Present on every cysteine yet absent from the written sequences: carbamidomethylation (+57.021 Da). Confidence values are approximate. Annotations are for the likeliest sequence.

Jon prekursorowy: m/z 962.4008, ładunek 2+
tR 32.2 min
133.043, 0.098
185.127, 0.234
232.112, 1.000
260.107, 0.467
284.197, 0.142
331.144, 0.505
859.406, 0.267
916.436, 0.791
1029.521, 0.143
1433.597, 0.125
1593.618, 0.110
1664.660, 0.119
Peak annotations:
mz,ion
185.127,y1 +R[Label:13C(6)15N(4)]
284.197,y2 +V
859.406,y9
916.436,y10 +G
1029.521,y11 +L
260.107,b2 +CV
331.144,b3 +A
133.043,a1
232.112,a2
Candidate sequences:
1. CVACECDLGGSSSGAEVR[Label:13C(6)15N(4)] (highly likely)
Mods: a heavy SILAC label on R18
Elemental formula: C66[13C]6H120N20[15N]4O31S3
Calculated mass: 1922.7796 Da
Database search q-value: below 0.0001
Protein match: LIM domain only protein 7 (LMO7, Q8WWI1)
Residues: 1643-1660

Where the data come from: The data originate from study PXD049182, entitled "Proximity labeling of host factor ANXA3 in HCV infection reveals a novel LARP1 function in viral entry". The sample: organism: Homo sapiens; hepatitis C virus; strain: Huh7.5; material: cell lysate streptavidin pull-down; extract: biotinylated proteins, streptavidin enrichment, in-gel trypsin digest. Protease used: trypsin. Instrument used: Q Exactive. Fragmentation used: HCD.